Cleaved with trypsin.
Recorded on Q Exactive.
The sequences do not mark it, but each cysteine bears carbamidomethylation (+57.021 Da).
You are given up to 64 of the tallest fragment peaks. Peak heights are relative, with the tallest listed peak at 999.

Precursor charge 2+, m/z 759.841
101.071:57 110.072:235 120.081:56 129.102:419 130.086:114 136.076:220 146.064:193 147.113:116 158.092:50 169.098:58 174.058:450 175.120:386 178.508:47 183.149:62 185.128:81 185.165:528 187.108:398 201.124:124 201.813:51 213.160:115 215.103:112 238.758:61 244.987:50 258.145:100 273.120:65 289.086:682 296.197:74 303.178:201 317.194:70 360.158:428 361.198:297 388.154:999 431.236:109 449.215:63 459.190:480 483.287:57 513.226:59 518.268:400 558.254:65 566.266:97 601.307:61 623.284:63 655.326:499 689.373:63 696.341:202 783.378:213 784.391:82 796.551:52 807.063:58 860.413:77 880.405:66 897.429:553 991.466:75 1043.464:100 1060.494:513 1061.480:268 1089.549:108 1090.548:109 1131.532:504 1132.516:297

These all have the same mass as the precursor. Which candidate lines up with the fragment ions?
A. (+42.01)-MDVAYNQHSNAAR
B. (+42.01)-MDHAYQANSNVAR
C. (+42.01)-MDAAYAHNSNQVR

The answer is (+42.01)-MDVAYNQHSNAAR, option A.

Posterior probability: 99%
Fragment annotation: imm(Q) 101.071, imm(H) 110.072, imm(Y) 136.076, a1 146.064, y1-NH3 158.092, b1 174.058, y1 175.120, int DV-CO 187.108, int DV 215.103, int SNA 273.120, b2 289.086, y3 317.194, a3 360.158, b3 388.154, y4 431.236, y8²⁺ 449.215, b4 459.190, y5 518.268, y10²⁺ 566.266, y6 655.326, y7 783.378, y8-NH3 880.405, y8 897.429, y9-NH3 1043.464, y9 1060.494, y10 1131.532